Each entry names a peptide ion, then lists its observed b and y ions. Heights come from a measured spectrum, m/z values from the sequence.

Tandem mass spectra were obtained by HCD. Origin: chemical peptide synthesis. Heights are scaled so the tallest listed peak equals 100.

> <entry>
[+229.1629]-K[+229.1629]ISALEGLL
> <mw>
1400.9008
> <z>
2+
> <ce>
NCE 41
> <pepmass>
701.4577
peak_mz | Height | Annotation
132.102 | 8 | y1
245.186 | 6 | y2
429.794 | 100 | b4^2
486.336 | 53 | b5^2
550.858 | 69 | b6^2
579.368 | 76 | b7^2
587.428 | 24 | b1
635.910 | 3 | b8^2
700.512 | 7 | b2
787.544 | 15 | b3
858.581 | 16 | b4
971.665 | 7 | b5
1100.708 | 7 | b6
1157.729 | 8 | b7

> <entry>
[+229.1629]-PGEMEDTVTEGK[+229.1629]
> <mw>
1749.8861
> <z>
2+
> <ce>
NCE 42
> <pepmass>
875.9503
peak_mz | Height | Annotation
327.223 | 5 | b1
376.276 | 42 | y1
384.244 | 38 | b2
433.297 | 99 | y2
513.287 | 100 | b3
562.340 | 28 | y3
644.328 | 25 | b4
663.387 | 42 | y4
762.456 | 12 | y5
773.370 | 20 | b5
863.504 | 22 | y6
888.397 | 86 | b6
978.531 | 8 | y7
989.445 | 26 | b7
1088.513 | 9 | b8
1107.573 | 4 | y8
1189.561 | 3 | b9
1238.614 | 4 | y9
1318.603 | 3 | b10

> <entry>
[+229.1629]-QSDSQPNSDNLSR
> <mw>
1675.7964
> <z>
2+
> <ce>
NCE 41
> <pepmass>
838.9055
peak_mz | Height | Annotation
175.119 | 43 | y1
262.151 | 11 | y2
358.229 | 41 | b1
375.235 | 10 | y3
445.261 | 13 | b2
489.278 | 100 | y4
560.288 | 79 | b3
604.305 | 6 | y5
647.320 | 30 | b4
691.337 | 7 | y6
775.378 | 64 | b5
805.380 | 3 | y7
872.431 | 2 | b6
902.433 | 34 | y8
986.474 | 7 | b7
1030.491 | 4 | y9
1073.506 | 2 | b8
1117.523 | 45 | y10
1188.533 | 8 | b9
1232.550 | 5 | y11
1302.576 | 6 | b10
1319.582 | 12 | y12

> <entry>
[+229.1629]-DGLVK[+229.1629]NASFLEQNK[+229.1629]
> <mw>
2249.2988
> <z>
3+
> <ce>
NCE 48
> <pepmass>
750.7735
peak_mz | Height | Annotation
345.197 | 61 | b1
376.276 | 37 | y1
402.219 | 83 | b2
486.318 | 15 | b5^2
490.319 | 25 | y2
515.303 | 100 | b3
543.340 | 28 | b6^2
578.858 | 15 | b7^2
614.371 | 42 | b4
618.377 | 12 | y3
622.374 | 21 | b8^2
695.908 | 4 | b9^2
747.420 | 10 | y4
752.450 | 2 | b10^2
860.504 | 4 | y5
971.629 | 4 | b5
1085.672 | 4 | b6

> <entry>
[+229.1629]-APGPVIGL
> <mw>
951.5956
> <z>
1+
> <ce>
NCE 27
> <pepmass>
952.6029
peak_mz | Height | Annotation
301.207 | 23 | b1
398.260 | 2 | b2
455.282 | 7 | b3
498.329 | 5 | y5
555.350 | 1 | y6
651.403 | 15 | b5
652.403 | 100 | y7
764.487 | 25 | b6
821.508 | 5 | b7

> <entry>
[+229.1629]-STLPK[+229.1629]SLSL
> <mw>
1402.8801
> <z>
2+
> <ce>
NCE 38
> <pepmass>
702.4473
peak_mz | Height | Annotation
219.134 | 3 | y2
317.202 | 31 | b1
418.250 | 55 | b2
419.250 | 5 | y4
493.326 | 29 | b5^2
493.826 | 11 | y7^2
531.334 | 72 | b3
536.842 | 51 | b6^2
593.384 | 51 | b7^2
628.387 | 5 | b4
636.900 | 45 | b8^2
776.508 | 7 | y5
873.561 | 100 | y6
985.645 | 2 | b5
986.645 | 13 | y7
1087.692 | 14 | y8

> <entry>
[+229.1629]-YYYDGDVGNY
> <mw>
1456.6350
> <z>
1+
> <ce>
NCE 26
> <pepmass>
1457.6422
peak_mz | Height | Annotation
393.234 | 14 | b1
556.297 | 17 | b2
719.360 | 18 | b3
834.387 | 87 | b4
891.409 | 8 | b5
902.353 | 2 | y8
1006.436 | 100 | b6
1065.416 | 4 | y9
1105.504 | 43 | b7
1162.525 | 17 | b8
1276.568 | 27 | b9

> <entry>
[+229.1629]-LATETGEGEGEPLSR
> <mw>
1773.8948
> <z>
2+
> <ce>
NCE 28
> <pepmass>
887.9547
peak_mz | Height | Annotation
175.119 | 29 | y1
262.151 | 8 | y2
343.254 | 68 | b1
414.291 | 48 | b2
472.288 | 100 | y4
515.339 | 22 | b3
601.330 | 3 | y5
644.382 | 40 | b4
658.352 | 42 | y6
745.429 | 18 | b5
787.394 | 3 | y7
802.451 | 8 | b6
844.416 | 38 | y8
931.493 | 31 | b7
973.458 | 3 | y9
988.515 | 6 | b8
1030.480 | 11 | y10
1117.557 | 18 | b9
1131.528 | 20 | y11
1174.579 | 3 | b10
1260.570 | 5 | y12
1303.621 | 29 | b11
1361.618 | 11 | y13
1432.655 | 14 | y14
1513.758 | 2 | b13

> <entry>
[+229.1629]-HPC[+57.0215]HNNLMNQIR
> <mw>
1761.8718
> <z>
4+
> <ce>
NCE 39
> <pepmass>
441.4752
peak_mz | Height | Annotation
175.119 | 49 | y1
184.118 | 28 | b1^2
288.203 | 16 | y2
292.476 | 13 | b5^3
312.660 | 3 | b3^2
330.491 | 27 | b6^3
367.229 | 74 | b1
381.189 | 31 | b4^2
416.262 | 17 | y3
438.211 | 87 | b5^2
464.282 | 4 | b2
495.232 | 100 | b6^2
530.305 | 88 | y4
551.774 | 10 | b7^2
624.313 | 26 | b3
661.345 | 43 | y5
761.371 | 5 | b4
774.429 | 3 | y6

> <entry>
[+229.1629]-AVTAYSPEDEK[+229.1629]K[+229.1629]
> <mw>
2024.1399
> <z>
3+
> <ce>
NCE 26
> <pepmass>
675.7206
peak_mz | Height | Annotation
301.207 | 13 | b1
367.270 | 20 | y2^2
400.276 | 20 | b2
431.792 | 100 | y3^2
489.305 | 20 | y4^2
572.361 | 7 | b4
602.353 | 27 | y6^2
645.869 | 13 | y7^2
727.401 | 13 | y8^2
735.424 | 7 | b5
762.919 | 7 | y9^2
813.443 | 20 | y10^2
822.456 | 7 | b6
862.977 | 13 | y11^2
1163.578 | 20 | b9

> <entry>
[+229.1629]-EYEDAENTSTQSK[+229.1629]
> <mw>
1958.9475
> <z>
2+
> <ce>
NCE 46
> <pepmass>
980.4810
peak_mz | Height | Annotation
359.213 | 93 | b1
376.276 | 28 | y1
463.308 | 23 | y2
522.276 | 31 | b2
591.366 | 9 | y3
651.319 | 25 | b3
692.414 | 7 | y4
766.346 | 100 | b4
779.446 | 7 | y5
837.383 | 19 | b5
880.494 | 4 | y6
966.425 | 16 | b6
1080.468 | 10 | b7

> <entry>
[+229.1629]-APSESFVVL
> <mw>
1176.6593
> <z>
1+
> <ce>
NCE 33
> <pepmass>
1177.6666
peak_mz | Height | Annotation
301.207 | 80 | b1
398.260 | 6 | b2
485.292 | 12 | b3
614.335 | 41 | b4
701.367 | 48 | b5
848.435 | 93 | b6
877.467 | 11 | y8
947.504 | 100 | b7
1046.572 | 54 | b8

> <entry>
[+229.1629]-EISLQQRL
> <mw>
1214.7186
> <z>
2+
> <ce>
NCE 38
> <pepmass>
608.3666
peak_mz | Height | Annotation
132.102 | 6 | y1
288.203 | 11 | y2
359.213 | 100 | b1
416.262 | 9 | y3
472.297 | 48 | b2
542.819 | 70 | b7^2
544.320 | 15 | y4
559.329 | 98 | b3
657.404 | 10 | y5
672.413 | 93 | b4
744.436 | 53 | y6
800.472 | 77 | b5
857.520 | 58 | y7
928.530 | 20 | b6